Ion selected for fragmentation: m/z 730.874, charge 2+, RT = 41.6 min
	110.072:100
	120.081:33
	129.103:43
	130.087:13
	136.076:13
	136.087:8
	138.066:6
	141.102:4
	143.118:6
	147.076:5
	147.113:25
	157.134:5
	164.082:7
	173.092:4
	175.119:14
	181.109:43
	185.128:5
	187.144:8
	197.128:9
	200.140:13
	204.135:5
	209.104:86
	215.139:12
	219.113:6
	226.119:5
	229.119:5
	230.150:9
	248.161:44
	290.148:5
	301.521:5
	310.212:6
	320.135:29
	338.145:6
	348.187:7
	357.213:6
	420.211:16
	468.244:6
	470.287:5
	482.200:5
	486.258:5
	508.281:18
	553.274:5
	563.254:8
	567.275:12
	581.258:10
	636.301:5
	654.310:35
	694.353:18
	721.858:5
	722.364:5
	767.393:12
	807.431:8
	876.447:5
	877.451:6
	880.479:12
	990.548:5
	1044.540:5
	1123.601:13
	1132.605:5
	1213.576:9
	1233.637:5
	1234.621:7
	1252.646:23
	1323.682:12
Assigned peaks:
147.113  y1 +K
248.161  y2 +T
420.211  y4 +GD
567.275  y5 +F
654.310  y6 +S
767.393  y7 +I
880.479  y8 +L
1123.601  y11 +GSV
1252.646  y12 +E
1323.682  y13 +A
209.104  b2 +HA
338.145  b3 +E
482.200  b5 +GS
694.353  b7 +VL
807.431  b8 +I
1213.576  b12
129.103  y1-H2O
130.087  y1-NH3
230.150  y2-H2O
636.301  y6-H2O
320.135  b3-H2O
563.254  b6-H2O
181.109  a2
722.364  precursor-NH3 2+
357.213  internal GSVL
110.072  immonium H
120.081  immonium F
Sequence: HAEGSVLISFGDTK [0.99]
Modifications: none
Formula: C64H101N17O22
Monoisotopic mass: 1459.7307 Da
Explained intensity: 71%
Backbone bonds with an ion: 11 of 13
Species: Streptomyces peucetius

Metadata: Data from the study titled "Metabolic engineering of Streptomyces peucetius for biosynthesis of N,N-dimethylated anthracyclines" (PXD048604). This sample is of Streptomyces peucetius subsp. caesius origin. Peptides were generated by digestion with trypsin. Fragment spectra were generated by HCD and measured on Q Exactive HF.